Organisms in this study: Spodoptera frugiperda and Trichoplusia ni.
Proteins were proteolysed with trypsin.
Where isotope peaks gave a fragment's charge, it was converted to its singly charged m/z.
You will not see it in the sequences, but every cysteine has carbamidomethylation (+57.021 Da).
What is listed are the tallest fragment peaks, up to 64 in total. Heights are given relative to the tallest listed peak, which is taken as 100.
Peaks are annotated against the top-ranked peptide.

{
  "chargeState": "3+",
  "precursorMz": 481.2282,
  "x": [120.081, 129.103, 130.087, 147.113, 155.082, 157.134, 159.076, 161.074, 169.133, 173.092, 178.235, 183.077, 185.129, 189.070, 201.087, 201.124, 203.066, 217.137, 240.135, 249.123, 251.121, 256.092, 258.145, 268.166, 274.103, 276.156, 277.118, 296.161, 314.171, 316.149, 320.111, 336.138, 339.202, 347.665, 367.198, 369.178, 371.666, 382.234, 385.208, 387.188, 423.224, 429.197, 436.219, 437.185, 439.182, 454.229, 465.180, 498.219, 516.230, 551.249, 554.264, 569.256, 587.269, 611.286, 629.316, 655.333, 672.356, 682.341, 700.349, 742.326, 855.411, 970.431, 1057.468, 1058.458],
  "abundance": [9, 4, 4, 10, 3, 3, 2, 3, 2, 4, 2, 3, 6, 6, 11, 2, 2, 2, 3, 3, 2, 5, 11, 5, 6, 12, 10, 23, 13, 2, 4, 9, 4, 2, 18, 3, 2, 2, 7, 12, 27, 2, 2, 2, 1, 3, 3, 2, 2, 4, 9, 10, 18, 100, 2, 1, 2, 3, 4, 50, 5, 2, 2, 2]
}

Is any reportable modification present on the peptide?
No, none.

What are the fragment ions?
120.08 imm(F) | 129.10 y1-H2O | 130.09 y1-NH3 | 147.11 y1 | 157.13 AL-CO internal | 159.08 AS internal | 161.07 MG-CO internal | 173.09 a2 | 183.08 b2-H2O | 185.13 AL internal | 189.07 MG internal | 201.09 b2 | 203.07 SD internal | 249.12 FE-CO internal | 256.09 ASD-H2O internal | 258.15 y2-H2O | 274.10 ASD internal | 276.16 y2 | 277.12 FE internal | 296.16 b3-H2O | 314.17 b3 | 316.15 SDL internal | 320.11 MGM internal | 336.14 GMF internal | 367.20 b4-H2O | 371.67 y6^2+ | 385.21 b4 | 387.19 LASD internal | 423.22 y3 | 454.23 b5-H2O | 465.18 GMFE internal | 554.26 y4 | 569.26 b6-H2O | 587.27 b6 | 611.29 y5 | 672.36 a7 | 682.34 b7-H2O | 700.35 b7 | 742.33 y6 | 855.41 y7 | 970.43 y8 | 1057.47 y9

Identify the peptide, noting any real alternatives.
EALASDLMGMFEK - 99%